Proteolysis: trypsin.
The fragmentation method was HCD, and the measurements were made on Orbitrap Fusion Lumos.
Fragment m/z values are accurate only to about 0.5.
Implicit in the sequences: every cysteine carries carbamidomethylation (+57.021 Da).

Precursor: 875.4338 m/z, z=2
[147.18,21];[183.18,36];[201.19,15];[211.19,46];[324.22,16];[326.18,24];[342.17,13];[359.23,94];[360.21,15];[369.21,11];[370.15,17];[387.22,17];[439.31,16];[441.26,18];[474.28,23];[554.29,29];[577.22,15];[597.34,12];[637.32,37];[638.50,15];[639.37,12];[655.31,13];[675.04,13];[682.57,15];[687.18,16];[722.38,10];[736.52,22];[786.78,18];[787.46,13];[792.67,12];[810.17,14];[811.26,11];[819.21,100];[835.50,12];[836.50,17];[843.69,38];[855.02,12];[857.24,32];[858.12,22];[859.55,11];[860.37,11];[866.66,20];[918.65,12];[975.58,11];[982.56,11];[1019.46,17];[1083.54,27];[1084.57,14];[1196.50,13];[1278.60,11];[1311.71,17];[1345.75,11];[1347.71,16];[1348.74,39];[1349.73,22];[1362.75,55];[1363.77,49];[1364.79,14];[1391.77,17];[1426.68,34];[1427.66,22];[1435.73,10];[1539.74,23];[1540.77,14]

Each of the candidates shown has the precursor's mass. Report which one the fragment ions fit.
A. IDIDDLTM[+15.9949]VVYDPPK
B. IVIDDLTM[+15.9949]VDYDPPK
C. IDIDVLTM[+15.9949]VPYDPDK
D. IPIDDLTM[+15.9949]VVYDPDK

Select D (IPIDDLTM[+15.9949]VVYDPDK). Matched b and y ion counts: 4 for A, 6 for B, 8 for C and 18 for D.

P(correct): 0.99
Marked peaks: 147.18: y1; 183.18: a2; 211.19: b2; 324.22: b3; 342.17: y3-17; 359.23: y3; 360.21: y3 M+1; 439.31: b4; 474.28: y4; 554.29: b5; 637.32: y5; 638.50: y5 M+1; 736.52: y6; 819.21: y14^2; 835.50: y7; 866.66: precursor-18^2; 982.56: y8; 1083.54: y9; 1084.57: y9 M+1; 1196.50: y10; 1311.71: y11; 1391.77: b12; 1426.68: y12; 1427.66: y12 M+1; 1539.74: y13; 1540.77: y13 M+1